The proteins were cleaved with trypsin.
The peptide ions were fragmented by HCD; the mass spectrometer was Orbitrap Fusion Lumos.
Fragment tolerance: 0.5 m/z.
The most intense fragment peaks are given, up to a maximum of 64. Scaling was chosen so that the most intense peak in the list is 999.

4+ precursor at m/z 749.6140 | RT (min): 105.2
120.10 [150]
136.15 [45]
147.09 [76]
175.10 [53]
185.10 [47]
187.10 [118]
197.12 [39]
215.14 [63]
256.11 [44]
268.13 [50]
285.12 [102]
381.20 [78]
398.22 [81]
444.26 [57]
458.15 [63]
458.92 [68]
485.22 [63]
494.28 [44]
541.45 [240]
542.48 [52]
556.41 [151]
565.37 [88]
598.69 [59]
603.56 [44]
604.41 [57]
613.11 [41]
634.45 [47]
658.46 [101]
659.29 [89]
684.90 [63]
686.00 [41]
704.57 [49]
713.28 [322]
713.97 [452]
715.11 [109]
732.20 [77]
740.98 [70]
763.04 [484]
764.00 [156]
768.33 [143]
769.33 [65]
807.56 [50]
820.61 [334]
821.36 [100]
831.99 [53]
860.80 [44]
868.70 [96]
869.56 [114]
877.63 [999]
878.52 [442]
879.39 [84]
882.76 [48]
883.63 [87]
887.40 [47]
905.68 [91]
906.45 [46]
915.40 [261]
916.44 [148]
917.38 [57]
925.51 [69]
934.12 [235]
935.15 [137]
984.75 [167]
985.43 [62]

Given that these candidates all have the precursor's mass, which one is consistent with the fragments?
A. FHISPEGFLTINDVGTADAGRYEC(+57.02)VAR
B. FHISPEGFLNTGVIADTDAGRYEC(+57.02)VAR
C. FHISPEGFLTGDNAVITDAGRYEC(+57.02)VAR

A - FHISPEGFLTINDVGTADAGRYEC(+57.02)VAR. How many b and y ions match? 19 for A, 12 for B and 16 for C.

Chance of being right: 99%
Explained peaks: 175.10 [y1], 684.90 [y12++], 713.28 [y13++], 763.04 [y14++], 820.61 [y15++], 877.63 [y16++], 934.12 [y17++], 285.12 [b2], 398.22 [b3], 485.22 [b4], 768.33 [b7], 915.40 [b8], 458.15 [b8++], 565.37 [b10++], 541.45 [y9++ or y15-H2O+++], 984.75 [y18++ or b19-H2O++], 120.10 [immonium F], 136.15 [immonium Y], 769.33 [b7 isotope], 916.44 [b8 isotope]